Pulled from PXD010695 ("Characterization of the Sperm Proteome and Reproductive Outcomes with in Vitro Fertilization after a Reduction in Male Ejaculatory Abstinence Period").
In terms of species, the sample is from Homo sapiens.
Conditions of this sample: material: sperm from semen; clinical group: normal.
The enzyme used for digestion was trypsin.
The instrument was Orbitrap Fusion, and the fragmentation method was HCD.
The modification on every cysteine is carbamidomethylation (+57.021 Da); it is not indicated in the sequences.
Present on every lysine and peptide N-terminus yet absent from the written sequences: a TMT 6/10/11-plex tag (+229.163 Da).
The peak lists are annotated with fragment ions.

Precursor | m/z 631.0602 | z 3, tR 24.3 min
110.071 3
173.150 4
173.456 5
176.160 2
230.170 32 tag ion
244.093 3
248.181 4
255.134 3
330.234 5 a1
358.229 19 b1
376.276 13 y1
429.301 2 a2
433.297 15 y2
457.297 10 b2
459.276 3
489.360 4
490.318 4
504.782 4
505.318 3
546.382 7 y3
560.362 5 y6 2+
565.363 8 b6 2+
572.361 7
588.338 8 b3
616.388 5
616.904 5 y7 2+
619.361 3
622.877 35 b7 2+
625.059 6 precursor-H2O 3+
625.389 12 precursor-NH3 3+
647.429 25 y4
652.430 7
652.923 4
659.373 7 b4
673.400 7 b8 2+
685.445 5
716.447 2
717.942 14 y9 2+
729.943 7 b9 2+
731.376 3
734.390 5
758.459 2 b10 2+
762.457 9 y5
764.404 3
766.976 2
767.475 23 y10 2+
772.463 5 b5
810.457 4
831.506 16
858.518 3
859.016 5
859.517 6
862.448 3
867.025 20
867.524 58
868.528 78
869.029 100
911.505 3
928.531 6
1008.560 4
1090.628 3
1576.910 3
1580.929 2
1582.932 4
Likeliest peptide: QVMALKDTIGK (confidence 99%)
Modifications: only the fixed ones | Elemental formula: C76[13C]12H154N17[15N]3O22S | Error: +0.4 ppm | Share of listed intensity explained: 41% | Bond coverage: 10 of 10 | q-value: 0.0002 | Protein: Outer dense fiber protein 2 (ODF2, Q5BJF6) | Protein positions: 224-234 | Neutral mass: 1890.159 Da | Residues whose order the peaks leave open: none